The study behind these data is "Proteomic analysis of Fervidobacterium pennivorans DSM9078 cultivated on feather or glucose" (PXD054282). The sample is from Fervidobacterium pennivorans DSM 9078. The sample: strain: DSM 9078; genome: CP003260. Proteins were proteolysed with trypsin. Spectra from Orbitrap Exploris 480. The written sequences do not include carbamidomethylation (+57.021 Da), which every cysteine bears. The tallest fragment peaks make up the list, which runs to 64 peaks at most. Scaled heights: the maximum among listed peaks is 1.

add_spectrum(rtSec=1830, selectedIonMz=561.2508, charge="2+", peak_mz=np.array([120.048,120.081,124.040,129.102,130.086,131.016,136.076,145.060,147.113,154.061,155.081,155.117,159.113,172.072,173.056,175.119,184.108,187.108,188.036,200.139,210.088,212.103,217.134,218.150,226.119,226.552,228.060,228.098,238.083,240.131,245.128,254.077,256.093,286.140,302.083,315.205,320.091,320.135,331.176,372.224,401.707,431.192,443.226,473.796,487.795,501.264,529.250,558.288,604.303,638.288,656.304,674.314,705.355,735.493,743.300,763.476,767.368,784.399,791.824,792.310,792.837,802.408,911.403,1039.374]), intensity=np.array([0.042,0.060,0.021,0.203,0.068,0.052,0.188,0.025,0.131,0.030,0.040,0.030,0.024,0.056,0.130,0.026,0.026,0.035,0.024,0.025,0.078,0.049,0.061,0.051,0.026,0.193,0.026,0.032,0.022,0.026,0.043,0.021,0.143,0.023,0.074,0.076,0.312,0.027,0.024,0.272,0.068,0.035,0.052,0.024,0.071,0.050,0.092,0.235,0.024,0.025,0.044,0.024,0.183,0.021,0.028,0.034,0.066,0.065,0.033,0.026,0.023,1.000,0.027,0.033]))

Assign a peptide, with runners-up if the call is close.
DGM[+15.9949]PFGEGPAK (0.99)

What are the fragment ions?
802.408 = y8 | 320.091 = b3 | 372.224 = y4 | 558.288 = y6 | 129.102 = y1-H2O | 705.355 = y7 | 256.093 = b3-CH4SO | 147.113 = y1 | 173.056 = b2 | 529.250 = p-CH4SO^2 | 315.205 = y3 | 302.083 = b3-H2O | 401.707 = y8^2 | 130.086 = y1-NH3 | 784.399 = y8-H2O | 217.134 = internal PF-CO | 120.081 = imm(F) | 218.150 = y2 | 501.264 = y5 | 245.128 = internal PF | 155.081 = internal GP | 431.192 = internal PFGE | 743.300 = b8-CH4SO | 226.119 = internal GPA | 145.060 = a2 | 200.139 = y2-H2O